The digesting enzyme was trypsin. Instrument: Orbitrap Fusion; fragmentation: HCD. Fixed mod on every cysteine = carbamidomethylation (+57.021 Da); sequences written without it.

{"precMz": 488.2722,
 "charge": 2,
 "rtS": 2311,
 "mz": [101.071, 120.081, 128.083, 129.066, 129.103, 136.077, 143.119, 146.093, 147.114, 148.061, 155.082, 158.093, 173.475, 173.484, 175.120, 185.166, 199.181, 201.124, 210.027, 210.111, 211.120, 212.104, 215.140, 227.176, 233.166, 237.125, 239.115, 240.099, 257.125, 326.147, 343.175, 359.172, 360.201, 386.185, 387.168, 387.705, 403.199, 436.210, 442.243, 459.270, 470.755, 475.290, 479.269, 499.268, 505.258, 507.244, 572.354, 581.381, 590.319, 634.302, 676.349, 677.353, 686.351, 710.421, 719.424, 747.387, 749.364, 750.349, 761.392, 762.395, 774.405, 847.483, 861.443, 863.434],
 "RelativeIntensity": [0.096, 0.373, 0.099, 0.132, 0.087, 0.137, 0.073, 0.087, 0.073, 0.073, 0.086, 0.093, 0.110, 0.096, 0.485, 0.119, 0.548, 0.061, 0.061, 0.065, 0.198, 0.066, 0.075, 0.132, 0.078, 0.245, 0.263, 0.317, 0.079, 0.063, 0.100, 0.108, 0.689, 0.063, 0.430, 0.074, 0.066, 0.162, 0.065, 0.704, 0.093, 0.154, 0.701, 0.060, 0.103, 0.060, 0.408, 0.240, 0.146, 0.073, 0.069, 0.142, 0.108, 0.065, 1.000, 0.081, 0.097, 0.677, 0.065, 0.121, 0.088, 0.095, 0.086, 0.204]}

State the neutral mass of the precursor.
Result 974.530 Da; calc: (m/z − 1.00728) × 2.

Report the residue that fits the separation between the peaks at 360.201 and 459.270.
For a gap of 99.069, the match is valine (V), with residue mass 99.068.

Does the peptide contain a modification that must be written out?
Negative.

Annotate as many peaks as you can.
175.120 y1
360.201 y3
459.270 y4
572.354 y5
719.424 y6
847.483 y7
257.125 b2
158.093 y1-NH3
343.175 y3-NH3
442.243 y4-NH3
239.115 b2-H2O
240.099 b2-NH3
386.185 b3-H2O
387.168 b3-NH3
499.268 b4-H2O
101.071 a1
479.269 precursor-H2O++
120.081 Imm-F

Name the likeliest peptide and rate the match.
QQFLVGQR (confident)

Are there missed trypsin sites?
The peptide contains none.

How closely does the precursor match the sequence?
We calculate m/z 488.2722, so the error is +0.1 ppm.